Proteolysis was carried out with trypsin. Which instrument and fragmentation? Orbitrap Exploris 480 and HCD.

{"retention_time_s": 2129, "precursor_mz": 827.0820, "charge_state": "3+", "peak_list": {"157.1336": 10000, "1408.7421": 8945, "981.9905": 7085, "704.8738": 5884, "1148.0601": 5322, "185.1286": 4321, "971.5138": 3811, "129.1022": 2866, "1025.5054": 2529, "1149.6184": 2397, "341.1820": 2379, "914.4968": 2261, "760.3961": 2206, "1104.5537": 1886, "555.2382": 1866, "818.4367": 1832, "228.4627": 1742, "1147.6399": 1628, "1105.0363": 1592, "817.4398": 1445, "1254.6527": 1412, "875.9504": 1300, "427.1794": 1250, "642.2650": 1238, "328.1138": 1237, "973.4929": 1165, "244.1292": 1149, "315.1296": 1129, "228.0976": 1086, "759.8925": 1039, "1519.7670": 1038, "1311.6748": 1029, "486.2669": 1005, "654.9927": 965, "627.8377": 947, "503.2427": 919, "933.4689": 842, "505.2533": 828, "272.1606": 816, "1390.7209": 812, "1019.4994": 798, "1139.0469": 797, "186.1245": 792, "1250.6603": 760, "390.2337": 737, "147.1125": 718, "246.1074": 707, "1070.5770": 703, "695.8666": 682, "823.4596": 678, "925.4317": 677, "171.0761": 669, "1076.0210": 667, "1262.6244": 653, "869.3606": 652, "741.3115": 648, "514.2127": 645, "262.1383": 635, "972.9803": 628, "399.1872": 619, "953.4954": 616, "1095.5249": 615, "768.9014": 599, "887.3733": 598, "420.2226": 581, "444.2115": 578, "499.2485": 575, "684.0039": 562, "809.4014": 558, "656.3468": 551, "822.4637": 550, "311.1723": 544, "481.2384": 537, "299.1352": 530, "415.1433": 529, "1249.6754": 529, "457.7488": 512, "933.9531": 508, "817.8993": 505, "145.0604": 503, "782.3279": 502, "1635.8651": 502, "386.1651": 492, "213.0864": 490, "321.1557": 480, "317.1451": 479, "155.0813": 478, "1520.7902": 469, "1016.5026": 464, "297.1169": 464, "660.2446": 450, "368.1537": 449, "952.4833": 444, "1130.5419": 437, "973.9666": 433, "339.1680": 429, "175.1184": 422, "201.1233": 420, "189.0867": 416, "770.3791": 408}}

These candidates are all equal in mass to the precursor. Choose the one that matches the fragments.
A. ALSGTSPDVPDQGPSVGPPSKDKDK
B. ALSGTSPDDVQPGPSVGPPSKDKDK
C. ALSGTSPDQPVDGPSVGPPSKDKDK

It is B, ALSGTSPDDVQPGPSVGPPSKDKDK.

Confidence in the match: 99%
Assignments: 129.10 [y(1)-H2O] | 145.06 [int. SG] | 147.11 [y(1)] | 155.08 [int. PG] | 157.13 [a(2)] | 171.08 [int. TS-H2O] | 185.13 [b(2)] | 189.09 [int. TS] | 201.12 [int. LS] | 213.09 [int. PD] | 228.10 [int. SGT-H2O] | 244.13 [y(2)-H2O] | 246.11 [int. SGT] | 262.14 [y(2)] | 272.16 [b(3)] | 311.17 [b(4)-H2O] | 328.11 [int. PDD] | 339.17 [int. PGPS] | 341.18 [int. GPSV] | 390.23 [y(3)] | 415.14 [int. SPDD] | 427.18 [int. PDDV] | 457.75 [y(8)++] | 486.27 [y(9)++] | 499.25 [b(6)-H2O] | 505.25 [y(4)] | 555.24 [int. PDDVQ] | 627.84 [y(12)++] | 656.35 [y(13)++] | 695.87 [y(14)-H2O++] | 704.87 [y(14)++] | 759.89 [y(15)-H2O++] | 760.40 [y(15)-NH3++] | 768.90 [y(15)++] | 817.44 [y(7)] | 818.44 [y(16)++] | 875.95 [y(17)++] | 914.50 [y(8)] | 925.43 [b(10)-H2O] | 933.47 [y(18)++] | 953.50 [y(9)-H2O] | 971.51 [y(9)] | 972.98 [y(19)-H2O++] | 981.99 [y(19)++] | 1016.50 [y(20)-H2O++] | 1025.51 [y(20)++] | 1070.58 [y(10)] | 1076.02 [y(21)++] | 1095.52 [y(22)-H2O++] | 1104.55 [y(22)++] | 1139.05 [y(23)-H2O++] | 1148.06 [y(23)++] | 1254.65 [y(12)] | 1311.67 [y(13)] | 1390.72 [y(14)-H2O] | 1408.74 [y(14)] | 1519.77 [y(15)-NH3] | 1635.87 [y(16)]